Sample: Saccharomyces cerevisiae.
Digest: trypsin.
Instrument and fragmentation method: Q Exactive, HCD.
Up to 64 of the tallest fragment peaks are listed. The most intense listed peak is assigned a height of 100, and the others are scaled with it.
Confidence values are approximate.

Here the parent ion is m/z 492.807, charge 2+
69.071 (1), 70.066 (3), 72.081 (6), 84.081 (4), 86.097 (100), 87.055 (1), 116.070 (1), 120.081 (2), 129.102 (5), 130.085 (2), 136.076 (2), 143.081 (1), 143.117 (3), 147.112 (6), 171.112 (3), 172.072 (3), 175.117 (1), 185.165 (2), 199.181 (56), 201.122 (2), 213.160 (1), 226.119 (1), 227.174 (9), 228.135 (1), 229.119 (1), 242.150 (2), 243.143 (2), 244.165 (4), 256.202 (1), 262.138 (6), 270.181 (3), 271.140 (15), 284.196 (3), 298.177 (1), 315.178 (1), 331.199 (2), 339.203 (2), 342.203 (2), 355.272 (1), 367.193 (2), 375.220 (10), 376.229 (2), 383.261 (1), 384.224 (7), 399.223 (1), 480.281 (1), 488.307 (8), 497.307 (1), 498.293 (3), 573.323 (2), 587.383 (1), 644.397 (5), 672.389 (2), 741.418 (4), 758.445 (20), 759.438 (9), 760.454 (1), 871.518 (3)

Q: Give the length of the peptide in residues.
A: 9 residues in total.

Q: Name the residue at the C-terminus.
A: It is lysine (K).

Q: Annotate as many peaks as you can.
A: 147.112: y1+ | 262.138: y2+ | 375.220: y3+ | 488.307: y4+ | 587.383: y5+ | 644.397: y6+ | 758.445: y7+ | 871.518: y8+ | 227.174: b2+ | 497.307: b5+ | 129.102: y1-H2O+ | 130.085: y1-NH3+ | 741.418: y7-NH3+ | 480.281: b5-NH3+ | 199.181: a2+ | 172.072: int(NG) | 185.165: int(VI-CO) | 201.122: int(LD-CO) | 213.160: int(VI) | 228.135: int(IN) | 229.119: int(LD) | 270.181: int(GVI) | 271.140: int(NGV) | 342.203: int(ILD) | 383.261: int(GVIL) | 384.224: int(INGV) | 72.081: immonium V | 84.081: immonium K-NH3 | 86.097: immonium L/I | 87.055: immonium N

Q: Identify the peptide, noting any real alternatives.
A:
* LINGVILDK, probability 0.99

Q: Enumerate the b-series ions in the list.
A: b2 and b5.

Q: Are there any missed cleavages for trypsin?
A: No missed sites.

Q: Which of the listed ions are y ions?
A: y1, y2, y3, y4, y5, y6, y7 and y8.